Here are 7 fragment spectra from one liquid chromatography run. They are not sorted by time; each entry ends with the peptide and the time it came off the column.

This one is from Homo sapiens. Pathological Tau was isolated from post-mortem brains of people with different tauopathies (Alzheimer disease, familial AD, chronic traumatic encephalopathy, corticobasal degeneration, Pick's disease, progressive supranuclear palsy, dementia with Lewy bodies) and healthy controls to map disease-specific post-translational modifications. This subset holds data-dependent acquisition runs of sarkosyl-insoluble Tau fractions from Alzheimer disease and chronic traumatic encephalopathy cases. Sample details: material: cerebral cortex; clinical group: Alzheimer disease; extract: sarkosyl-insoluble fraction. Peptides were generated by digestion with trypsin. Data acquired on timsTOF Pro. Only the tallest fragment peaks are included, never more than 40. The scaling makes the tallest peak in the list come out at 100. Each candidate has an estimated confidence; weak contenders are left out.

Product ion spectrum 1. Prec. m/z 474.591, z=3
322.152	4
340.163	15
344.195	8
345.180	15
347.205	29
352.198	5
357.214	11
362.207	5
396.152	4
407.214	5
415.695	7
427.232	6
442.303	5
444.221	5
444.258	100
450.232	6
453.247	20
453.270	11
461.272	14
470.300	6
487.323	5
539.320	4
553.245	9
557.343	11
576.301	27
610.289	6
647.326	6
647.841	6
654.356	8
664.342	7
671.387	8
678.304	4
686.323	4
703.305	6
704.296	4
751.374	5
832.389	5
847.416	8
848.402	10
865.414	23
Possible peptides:
- TTHLPNSNLPATR (0.99)
Fragment ions:
347.205: y3
444.258: y4
557.343: y5
671.387: y6
340.163: b3
453.247: b4
664.342: b6
751.374: b7
865.414: b8
427.232: y4-NH3
654.356: y6-NH3
322.152: b3-H2O
847.416: b8-H2O
352.198: THL internal
RT: 25.9 min

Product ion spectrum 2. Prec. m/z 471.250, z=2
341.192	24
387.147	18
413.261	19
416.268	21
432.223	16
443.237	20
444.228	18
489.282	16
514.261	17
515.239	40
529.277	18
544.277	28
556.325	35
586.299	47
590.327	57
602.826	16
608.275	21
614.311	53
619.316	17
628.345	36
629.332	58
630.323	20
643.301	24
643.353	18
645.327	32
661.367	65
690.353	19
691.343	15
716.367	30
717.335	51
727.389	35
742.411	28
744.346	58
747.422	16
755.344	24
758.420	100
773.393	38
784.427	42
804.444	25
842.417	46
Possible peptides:
- VDLVC(+71.04)HGK (0.99)
Fragment ions:
341.192: y3
515.239: y4
614.311: y5
727.389: y6
842.417: y7
RT: 9.4 min

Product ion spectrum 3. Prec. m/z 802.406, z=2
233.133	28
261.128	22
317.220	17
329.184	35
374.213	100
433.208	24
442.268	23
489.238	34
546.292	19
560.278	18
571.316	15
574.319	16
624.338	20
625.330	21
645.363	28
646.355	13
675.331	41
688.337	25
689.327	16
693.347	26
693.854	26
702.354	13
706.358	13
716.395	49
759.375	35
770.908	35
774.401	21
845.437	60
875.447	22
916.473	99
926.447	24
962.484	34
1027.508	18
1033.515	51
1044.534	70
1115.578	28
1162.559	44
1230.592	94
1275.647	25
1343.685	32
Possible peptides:
- M(+15.99)LIDAQAEAAEQLGK (0.99)
Fragment ions:
317.220: y3
574.319: y5
645.363: y6
716.395: y7
845.437: y8
916.473: y9
1044.534: y10
1115.578: y11
1230.592: y12
1343.685: y13
261.128: b2
374.213: b3
489.238: b4
560.278: b5
688.337: b6
759.375: b7
1027.508: y10-NH3
624.338: b6-CH4SO
233.133: a2
Probable co-eluting peptide: TVQIEASTVEIEER [z=2] - b3 329.184, y3 433.208, b4 442.268, y4 546.292, y5 675.331, y6 774.401, y7 875.447, y8 962.484, y9 1033.515, y10 1162.559, y11 1275.647
RT: 53.2 min

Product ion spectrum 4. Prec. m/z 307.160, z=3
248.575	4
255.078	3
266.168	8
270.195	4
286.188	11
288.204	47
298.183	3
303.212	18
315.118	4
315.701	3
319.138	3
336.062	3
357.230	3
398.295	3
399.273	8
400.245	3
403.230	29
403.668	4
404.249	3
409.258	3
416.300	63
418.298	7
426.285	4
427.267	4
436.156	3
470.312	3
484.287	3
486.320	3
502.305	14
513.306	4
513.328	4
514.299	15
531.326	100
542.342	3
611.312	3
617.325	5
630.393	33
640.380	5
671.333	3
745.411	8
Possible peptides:
- C(+71.04)DVDIRK (0.99)
Fragment ions:
303.212: y2
416.300: y3
531.326: y4
266.168: y4++
630.393: y5
315.701: y5++
745.411: y6
286.188: y2-NH3
399.273: y3-NH3
514.299: y4-NH3
270.195: IR internal
484.287: VDIR internal
RT: 3.1 min

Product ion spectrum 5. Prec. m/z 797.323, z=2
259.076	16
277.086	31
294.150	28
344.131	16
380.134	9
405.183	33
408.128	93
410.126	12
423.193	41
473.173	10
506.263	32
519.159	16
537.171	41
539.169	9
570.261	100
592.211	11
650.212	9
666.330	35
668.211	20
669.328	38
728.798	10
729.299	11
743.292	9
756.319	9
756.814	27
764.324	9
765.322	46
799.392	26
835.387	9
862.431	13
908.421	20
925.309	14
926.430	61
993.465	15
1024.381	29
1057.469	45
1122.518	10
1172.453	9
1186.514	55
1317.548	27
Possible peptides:
- M(+15.99)EMEMEQVFEM(+15.99)K (0.99)
Fragment ions:
294.150: y2
423.193: y3
570.261: y4
669.328: y5
926.430: y7
1057.469: y8
1186.514: y9
1317.548: y10
277.086: b2
408.128: b3
537.171: b4
668.211: b5
925.309: b7
1024.381: b8
405.183: y3-H2O
506.263: y4-CH4SO
862.431: y7-CH4SO
908.421: y7-H2O
1122.518: y9-CH4SO
259.076: b2-H2O
344.131: b3-CH4SO
473.173: b4-CH4SO
519.159: b4-H2O
380.134: a3
765.322: parent-CH4SO++
RT: 57.4 min

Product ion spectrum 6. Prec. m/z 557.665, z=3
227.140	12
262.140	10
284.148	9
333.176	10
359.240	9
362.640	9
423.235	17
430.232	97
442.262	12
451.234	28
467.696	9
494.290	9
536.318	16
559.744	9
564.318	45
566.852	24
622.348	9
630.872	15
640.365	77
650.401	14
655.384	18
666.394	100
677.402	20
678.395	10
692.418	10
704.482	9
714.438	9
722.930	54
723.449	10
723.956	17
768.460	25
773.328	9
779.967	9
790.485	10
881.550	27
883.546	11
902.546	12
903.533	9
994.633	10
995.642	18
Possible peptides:
- (+42.01)-ALLAEHLLKPLPADK (0.99)
Fragment ions:
262.140: y2
333.176: y3
430.232: y4
640.365: y6
768.460: y7
881.550: y8
994.633: y9
630.872: y11++
666.394: y12++
722.930: y13++
227.140: b2
903.533: b8
451.234: LAEH internal
RT: 95.9 min

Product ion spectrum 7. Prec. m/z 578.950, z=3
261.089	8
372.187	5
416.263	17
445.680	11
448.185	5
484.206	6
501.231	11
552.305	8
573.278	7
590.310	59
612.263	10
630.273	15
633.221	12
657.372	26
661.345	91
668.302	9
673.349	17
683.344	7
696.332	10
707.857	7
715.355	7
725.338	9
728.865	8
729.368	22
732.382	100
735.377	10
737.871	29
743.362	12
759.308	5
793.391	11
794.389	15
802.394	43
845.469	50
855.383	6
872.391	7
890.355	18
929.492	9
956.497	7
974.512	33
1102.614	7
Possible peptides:
- MEENEKELAAC(+71.04)QLR (0.99)
Fragment ions:
416.263: y3
590.310: y4
661.345: y5
732.382: y6
845.469: y7
974.512: y8
1102.614: y9
673.349: y11++
737.871: y12++
802.394: y13++
261.089: b2
633.221: b5
890.355: b7
445.680: b7++
715.355: y6-NH3
956.497: y8-H2O
728.865: y12-H2O++
793.391: y13-H2O++
372.187: NEK internal
501.231: ENEK internal
RT: 32.8 min